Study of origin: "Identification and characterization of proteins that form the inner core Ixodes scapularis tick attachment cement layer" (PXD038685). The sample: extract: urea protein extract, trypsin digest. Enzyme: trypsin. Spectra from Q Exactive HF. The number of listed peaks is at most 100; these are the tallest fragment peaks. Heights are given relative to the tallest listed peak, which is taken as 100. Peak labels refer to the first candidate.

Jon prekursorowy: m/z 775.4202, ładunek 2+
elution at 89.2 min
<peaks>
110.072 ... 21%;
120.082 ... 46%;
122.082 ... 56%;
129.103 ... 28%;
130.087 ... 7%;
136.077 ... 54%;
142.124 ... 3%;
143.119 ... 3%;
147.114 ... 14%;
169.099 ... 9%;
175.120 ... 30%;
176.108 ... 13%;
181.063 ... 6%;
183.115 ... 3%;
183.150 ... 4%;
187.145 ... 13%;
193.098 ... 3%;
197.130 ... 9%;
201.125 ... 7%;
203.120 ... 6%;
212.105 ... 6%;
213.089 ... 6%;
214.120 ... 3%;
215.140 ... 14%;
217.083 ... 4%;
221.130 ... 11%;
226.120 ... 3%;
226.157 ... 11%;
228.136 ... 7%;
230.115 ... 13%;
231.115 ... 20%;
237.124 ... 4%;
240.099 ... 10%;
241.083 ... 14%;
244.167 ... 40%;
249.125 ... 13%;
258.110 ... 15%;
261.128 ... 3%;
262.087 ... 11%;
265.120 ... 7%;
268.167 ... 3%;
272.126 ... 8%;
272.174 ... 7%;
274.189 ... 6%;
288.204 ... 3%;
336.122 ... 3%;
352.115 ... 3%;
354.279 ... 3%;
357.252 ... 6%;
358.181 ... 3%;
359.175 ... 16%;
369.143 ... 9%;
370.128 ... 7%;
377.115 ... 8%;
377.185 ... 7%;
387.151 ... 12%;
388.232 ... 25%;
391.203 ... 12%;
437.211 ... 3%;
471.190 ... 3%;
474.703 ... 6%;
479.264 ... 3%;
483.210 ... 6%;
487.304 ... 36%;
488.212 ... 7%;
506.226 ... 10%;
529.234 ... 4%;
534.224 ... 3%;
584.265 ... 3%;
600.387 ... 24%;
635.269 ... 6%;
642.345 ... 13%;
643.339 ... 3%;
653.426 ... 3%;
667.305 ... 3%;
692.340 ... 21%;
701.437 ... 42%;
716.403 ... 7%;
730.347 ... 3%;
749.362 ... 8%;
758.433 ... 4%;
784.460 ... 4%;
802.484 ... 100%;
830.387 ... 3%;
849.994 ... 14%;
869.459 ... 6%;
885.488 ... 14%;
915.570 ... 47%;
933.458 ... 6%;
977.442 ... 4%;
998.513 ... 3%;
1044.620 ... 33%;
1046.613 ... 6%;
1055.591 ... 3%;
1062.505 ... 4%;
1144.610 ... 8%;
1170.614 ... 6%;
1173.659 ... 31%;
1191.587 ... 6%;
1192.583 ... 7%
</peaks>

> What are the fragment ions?
802.484 is y7 | 915.570 is y8 | 120.082 is immonium F | 701.437 is y6 | 487.304 is y4 | 1044.620 is y9 | 1173.659 is y10 | 175.120 is y1 | 388.232 is y3 | 600.387 is y5 | 231.115 is b2-H2O | 359.175 is b3-H2O | 258.110 is int. QE | 215.140 is int. IT | 249.125 is b2 | 230.115 is int. TQ | 187.145 is int. IT-CO | 387.151 is int. QEE | 221.130 is a2 | 506.226 is b4 | 240.099 is int. QE-H2O | 197.130 is int. IT-H2O | 369.143 is int. QEE-H2O | 1144.610 is b10-H2O | 377.185 is b3 | 488.212 is b4-H2O | 274.189 is y2 | 635.269 is b5 | 212.105 is int. TQ-H2O | 214.120 is int. VN | 730.347 is b6-H2O

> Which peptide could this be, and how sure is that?
FTQEEITTIVNVR (99%)

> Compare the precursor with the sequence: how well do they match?
Calculated m/z: 775.4147; error: +7.1 ppm.

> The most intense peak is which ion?
m/z: 802.484 | Ion: y7 | Description: the last 7 residues (TTIVNVR), charge 1+

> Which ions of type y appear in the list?
y1, y2, y3, y4, y5, y6, y7, y8, y9 and y10.